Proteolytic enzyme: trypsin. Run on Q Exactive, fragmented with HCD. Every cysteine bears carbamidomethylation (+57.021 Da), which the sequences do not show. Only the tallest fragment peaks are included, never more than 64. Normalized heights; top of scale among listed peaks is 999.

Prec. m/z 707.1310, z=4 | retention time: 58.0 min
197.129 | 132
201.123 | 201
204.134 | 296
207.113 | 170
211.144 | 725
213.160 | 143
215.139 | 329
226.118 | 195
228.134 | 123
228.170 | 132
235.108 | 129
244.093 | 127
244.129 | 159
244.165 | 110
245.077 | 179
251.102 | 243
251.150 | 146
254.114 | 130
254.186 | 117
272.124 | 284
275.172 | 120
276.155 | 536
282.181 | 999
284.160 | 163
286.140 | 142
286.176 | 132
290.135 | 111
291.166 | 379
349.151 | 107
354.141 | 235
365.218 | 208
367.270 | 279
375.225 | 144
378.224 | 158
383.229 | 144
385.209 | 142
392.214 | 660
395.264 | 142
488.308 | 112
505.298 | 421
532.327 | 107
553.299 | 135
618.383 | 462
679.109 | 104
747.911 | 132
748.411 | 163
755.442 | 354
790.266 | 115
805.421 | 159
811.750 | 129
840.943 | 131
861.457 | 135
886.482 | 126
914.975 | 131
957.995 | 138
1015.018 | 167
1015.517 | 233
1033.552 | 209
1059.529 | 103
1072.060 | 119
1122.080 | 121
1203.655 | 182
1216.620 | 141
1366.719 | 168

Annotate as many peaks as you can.
204.134 is y2, 291.166 is y3, 392.214 is y4, 505.298 is y5, 618.383 is y6, 755.442 is y7, 378.224 is y7(2+), 886.482 is y8, 1033.552 is y9, 1203.655 is y11, 1366.719 is y12, 747.911 is y13(2+), 805.421 is y14(2+), 840.943 is y15(2+), 957.995 is y17(2+), 1015.018 is y18(2+), 1122.080 is y20(2+), 211.144 is b2, 282.181 is b3, 395.264 is b4, 254.186 is a3, 367.270 is a4, 197.129 is int(IT-18), 207.113 is int(SF-28), 215.139 is int(IT), 228.134 is int(LN), 235.108 is int(SF), 244.129 is int(DK), 251.150 is int(HL), 272.124 is int(TST-18), 286.176 is int(AIT), 290.135 is int(TST), 349.151 is int(NSF), 383.229 is int(PAIT), 748.411 is y13(2+) 13C, 1015.517 is y18(2+) 13C

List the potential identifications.
1. LPAITSTLNSFADKYGIFMHLITSGK (very strong)

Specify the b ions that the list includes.
b2, b3 and b4.

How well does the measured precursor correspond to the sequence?
We calculate m/z 707.1281, so the error is +4.1 ppm.

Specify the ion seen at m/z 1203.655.
m/z 1203.655 corresponds to y11, i.e. the last 11 residues (GIFMHLITSGK), charge 1+.